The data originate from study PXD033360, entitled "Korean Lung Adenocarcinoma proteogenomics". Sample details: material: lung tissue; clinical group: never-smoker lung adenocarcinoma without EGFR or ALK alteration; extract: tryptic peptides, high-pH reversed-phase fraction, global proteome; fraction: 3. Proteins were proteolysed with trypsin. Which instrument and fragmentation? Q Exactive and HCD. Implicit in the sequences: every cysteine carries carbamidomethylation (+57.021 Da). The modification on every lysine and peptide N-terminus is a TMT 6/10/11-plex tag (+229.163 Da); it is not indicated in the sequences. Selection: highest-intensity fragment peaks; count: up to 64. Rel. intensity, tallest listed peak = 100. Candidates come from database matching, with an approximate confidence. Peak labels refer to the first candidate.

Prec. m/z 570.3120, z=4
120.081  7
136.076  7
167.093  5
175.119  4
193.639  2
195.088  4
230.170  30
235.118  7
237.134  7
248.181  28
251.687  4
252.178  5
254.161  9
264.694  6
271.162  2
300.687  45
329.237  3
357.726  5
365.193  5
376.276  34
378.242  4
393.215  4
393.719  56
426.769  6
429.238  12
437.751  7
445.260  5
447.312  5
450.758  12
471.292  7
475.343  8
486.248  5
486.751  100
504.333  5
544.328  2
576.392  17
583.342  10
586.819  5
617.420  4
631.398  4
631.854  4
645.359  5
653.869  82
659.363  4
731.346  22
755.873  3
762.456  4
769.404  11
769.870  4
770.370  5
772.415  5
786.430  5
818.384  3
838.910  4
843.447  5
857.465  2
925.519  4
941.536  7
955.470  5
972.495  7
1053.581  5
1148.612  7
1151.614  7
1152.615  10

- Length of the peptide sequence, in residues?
  16 amino acid residues.

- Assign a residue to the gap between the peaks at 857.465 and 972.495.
  Observed difference: 115.030. Matching residue: aspartate (D). Residue mass: 115.027.

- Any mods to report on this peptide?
  No, there is none to report.

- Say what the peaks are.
  136.076 Y immonium
193.639 b1++
230.170 intact tag
254.161 int. PR
300.687 b3++
376.276 y1
393.719 b5++
429.238 b6++
475.343 y2
486.751 b7++
576.392 y3
583.342 b3-NH3
645.359 y9-NH3++
653.869 y9++
731.346 int. PRQYAD
762.456 y5
769.404 b5-NH3
786.430 b5
857.465 b6
925.519 y6
955.470 b7-NH3
972.495 b7
1053.581 y7

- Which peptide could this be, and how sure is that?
  RVDADADPRQYADTVK - high